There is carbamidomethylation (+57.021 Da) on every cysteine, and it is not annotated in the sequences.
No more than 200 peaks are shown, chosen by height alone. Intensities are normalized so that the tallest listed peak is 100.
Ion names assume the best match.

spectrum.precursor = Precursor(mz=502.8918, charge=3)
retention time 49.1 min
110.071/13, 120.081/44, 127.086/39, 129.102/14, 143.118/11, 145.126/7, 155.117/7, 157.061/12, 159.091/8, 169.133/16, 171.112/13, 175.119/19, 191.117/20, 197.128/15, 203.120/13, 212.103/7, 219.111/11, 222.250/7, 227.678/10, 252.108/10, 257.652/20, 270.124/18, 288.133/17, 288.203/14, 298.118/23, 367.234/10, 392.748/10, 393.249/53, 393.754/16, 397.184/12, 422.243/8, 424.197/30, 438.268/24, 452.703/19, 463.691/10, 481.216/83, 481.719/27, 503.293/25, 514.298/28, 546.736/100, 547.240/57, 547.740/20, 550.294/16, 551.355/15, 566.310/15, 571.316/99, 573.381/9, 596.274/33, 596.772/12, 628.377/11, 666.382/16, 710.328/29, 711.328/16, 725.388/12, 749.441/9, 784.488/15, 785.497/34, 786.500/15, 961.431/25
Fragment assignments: y1 +R (175.119); y4 +FLD (550.294); y5 +C (710.328); y6^2 +H (424.197); y7^2 +G (452.703); y8 +G (961.431); y8^2 (481.216); y9^2 +M (546.736); y10^2 +V (596.274); b2-H2O (298.118); b3-H2O (397.184); a2 (288.133); GGH internal (252.108); imm. H (110.071); imm. F (120.081); imm. W (159.091); y8^2 iso1 (481.719); y9^2 iso1 (547.240); y9^2 iso2 (547.740); y10^2 iso1 (596.772); y5 iso1 (711.328)
Best match: EWVMGGHCFLDR - secure
Chemical formula: C66H95N19O18S2
Calculated monoisotopic mass: 1505.6544 Da
Backbone bonds with an ion: 8 of 11
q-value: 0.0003
Protein match: Myotubularin-related protein 12 (MTMR12, Q9C0I1)
Order not fixed by the main ion series: E1-W2, F9-D11

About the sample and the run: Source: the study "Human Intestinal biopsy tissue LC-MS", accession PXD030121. Sample origin: Homo sapiens. For digestion, trypsin was used. Instrument and fragmentation method: Orbitrap Exploris 480, HCD.